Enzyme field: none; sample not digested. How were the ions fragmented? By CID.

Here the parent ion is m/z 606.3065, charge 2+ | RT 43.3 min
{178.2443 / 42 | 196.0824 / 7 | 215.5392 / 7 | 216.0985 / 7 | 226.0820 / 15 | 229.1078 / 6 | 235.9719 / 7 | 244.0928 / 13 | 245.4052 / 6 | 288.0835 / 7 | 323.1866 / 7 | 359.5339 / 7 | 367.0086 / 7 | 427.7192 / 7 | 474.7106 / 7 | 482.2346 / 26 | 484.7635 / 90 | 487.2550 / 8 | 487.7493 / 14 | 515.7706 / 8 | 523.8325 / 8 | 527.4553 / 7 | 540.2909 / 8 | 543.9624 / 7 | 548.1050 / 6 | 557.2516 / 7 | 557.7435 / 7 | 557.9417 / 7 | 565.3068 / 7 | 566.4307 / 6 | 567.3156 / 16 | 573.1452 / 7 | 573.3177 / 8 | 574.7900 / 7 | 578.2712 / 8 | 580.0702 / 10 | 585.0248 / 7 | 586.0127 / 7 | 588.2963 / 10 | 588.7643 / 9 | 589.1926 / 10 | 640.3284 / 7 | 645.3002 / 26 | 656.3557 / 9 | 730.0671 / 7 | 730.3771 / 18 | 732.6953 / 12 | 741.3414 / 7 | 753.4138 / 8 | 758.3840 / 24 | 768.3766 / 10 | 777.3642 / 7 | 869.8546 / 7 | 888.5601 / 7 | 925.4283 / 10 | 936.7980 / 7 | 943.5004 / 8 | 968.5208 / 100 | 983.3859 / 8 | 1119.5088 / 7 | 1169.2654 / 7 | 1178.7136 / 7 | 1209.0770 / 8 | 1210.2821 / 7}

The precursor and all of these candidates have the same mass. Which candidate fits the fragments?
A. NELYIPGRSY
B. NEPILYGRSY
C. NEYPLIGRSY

B; NEPILYGRSY. Number of matched b and y ions: 7 for A, 10 for B and 7 for C.

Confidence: almost certain, 99%
Ions assigned: [(968.5208, "y8+"), (484.7635, "y8++"), (482.2346, "y4+"), (645.3002, "y5+"), (758.3840, "y6+"), (730.3771, "b6+"), (567.3156, "b5+"), (226.0820, "b2-H2O+"), (244.0928, "b2+"), (943.5004, "b8+"), (515.7706, "b9++"), (216.0985, "a2+")]